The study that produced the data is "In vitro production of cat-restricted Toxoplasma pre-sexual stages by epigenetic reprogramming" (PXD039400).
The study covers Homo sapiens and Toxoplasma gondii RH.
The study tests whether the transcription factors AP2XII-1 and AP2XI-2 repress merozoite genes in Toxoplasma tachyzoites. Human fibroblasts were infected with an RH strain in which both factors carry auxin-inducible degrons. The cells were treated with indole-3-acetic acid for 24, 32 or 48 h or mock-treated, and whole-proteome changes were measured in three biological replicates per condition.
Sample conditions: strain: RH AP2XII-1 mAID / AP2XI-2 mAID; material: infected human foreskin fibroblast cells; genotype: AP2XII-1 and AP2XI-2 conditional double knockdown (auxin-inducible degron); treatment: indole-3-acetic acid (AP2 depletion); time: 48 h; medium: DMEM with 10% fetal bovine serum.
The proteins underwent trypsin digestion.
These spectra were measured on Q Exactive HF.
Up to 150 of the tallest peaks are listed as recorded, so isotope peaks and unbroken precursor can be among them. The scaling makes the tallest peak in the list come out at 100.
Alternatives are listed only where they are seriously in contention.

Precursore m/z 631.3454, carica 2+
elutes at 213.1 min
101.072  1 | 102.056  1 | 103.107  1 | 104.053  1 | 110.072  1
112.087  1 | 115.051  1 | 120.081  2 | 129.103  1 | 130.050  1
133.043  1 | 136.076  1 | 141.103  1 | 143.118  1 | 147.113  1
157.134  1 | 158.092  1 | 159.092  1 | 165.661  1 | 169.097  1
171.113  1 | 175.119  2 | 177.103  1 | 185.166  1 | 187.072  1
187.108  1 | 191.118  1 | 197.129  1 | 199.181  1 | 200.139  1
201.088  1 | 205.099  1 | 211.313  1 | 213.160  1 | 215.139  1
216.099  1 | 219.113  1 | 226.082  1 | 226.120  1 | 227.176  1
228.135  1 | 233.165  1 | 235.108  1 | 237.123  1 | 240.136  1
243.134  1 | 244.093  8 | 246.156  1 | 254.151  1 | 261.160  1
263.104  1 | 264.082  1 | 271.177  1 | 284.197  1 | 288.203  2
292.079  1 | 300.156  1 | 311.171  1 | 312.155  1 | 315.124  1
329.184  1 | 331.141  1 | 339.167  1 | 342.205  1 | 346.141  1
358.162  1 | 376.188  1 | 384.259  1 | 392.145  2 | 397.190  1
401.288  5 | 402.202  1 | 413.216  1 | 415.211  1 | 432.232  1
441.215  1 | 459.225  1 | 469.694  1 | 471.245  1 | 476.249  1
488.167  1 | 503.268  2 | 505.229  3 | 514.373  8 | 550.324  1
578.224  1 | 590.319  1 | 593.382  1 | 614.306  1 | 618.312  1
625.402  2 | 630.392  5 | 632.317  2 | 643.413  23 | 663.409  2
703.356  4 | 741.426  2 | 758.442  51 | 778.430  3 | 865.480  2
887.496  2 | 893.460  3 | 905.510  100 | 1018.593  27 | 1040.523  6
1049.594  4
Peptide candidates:
* GGELFDEIILR (confidence 0.99)
PTMs: none; Calculated monoisotopic mass: 1260.6714 Da; Precursor neutral mass: 1260.676 Da; Residues the ladder does not order: none
Marked peaks: 175.119 y1, 288.203 y2, 401.288 y3, 514.373 y4, 643.413 y5, 758.442 y6, 905.510 y7, 1018.593 y8, 115.051 b2, 244.093 b3, 158.092 y1-NH3, 271.177 y2-NH3, 384.259 y3-NH3, 625.402 y5-H2O, 887.496 y7-H2O, 226.082 b3-H2O, 339.167 b4-H2O, 216.099 a3, 187.072 internal-GE, 199.181 internal-II-CO, 215.139 internal-EL-CO, 227.176 internal-II, 233.165 internal-LF-CO, 235.108 internal-FD-CO, 243.134 internal-EL, 261.160 internal-LF, 263.104 internal-FD, 300.156 internal-GEL, 358.162 internal-DEI, 376.188 internal-LFD, 392.145 internal-FDE, 471.245 internal-DEII, 505.229 internal-ELFD, 102.056 immonium E, 112.087 immonium R-NH3, 120.081 immonium F